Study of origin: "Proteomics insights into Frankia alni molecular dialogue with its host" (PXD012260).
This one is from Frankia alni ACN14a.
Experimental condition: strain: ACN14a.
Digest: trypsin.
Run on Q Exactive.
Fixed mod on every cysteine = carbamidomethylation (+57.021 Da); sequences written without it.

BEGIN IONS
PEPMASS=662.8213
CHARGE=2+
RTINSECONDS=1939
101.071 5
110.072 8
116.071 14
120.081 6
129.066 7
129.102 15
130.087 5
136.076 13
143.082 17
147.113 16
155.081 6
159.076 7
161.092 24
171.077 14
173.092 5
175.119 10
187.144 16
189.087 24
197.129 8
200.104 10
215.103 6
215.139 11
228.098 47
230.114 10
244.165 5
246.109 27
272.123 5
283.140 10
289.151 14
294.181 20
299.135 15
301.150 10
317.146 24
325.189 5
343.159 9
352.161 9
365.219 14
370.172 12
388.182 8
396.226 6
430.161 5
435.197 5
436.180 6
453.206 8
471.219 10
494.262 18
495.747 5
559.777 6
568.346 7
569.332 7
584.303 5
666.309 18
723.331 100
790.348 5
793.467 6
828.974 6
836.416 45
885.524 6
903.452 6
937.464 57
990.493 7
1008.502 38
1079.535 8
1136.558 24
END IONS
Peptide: STGAATLGGDEAFK (almost certain)
Chemical formula: C56H89N15O22; Precursor error: -2.0 ppm; Matched intensity: 82%; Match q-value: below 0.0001; Species: Frankia alni; Neutral mass: 1323.628 Da; Order taken from the database: S1-T2, G9-D10
Labelled peaks: 101.07 (GA-CO internal) | 120.08 (Imm-F) | 129.07 (GA internal) | 129.10 (y1-H2O) | 130.09 (y1-NH3) | 143.08 (AA internal) | 147.11 (y1) | 155.08 (AT-H2O internal) | 159.08 (TG internal) | 161.09 (a2) | 171.08 (b2-H2O) | 173.09 (AT internal) | 187.14 (TL-CO internal) | 189.09 (b2) | 197.13 (TL-H2O internal) | 200.10 (GAA internal) | 215.14 (TL internal) | 228.10 (b3-H2O) | 230.11 (TGA internal) | 246.11 (b3) | 289.15 (a4) | 294.18 (y2) | 299.14 (b4-H2O) | 301.15 (TGAA internal) | 317.15 (b4) | 343.16 (LGGD internal) | 365.22 (y3) | 370.17 (b5-H2O) | 388.18 (b5) | 471.22 (b6-H2O) | 494.26 (y4) | 495.75 (y10-H2O++) | 559.78 (y12-H2O++) | 584.30 (b7-H2O) | 666.31 (y6) | 723.33 (y7) | 836.42 (y8) | 937.46 (y9) | 990.49 (y10-H2O) | 1008.50 (y10) | 1079.54 (y11) | 1136.56 (y12)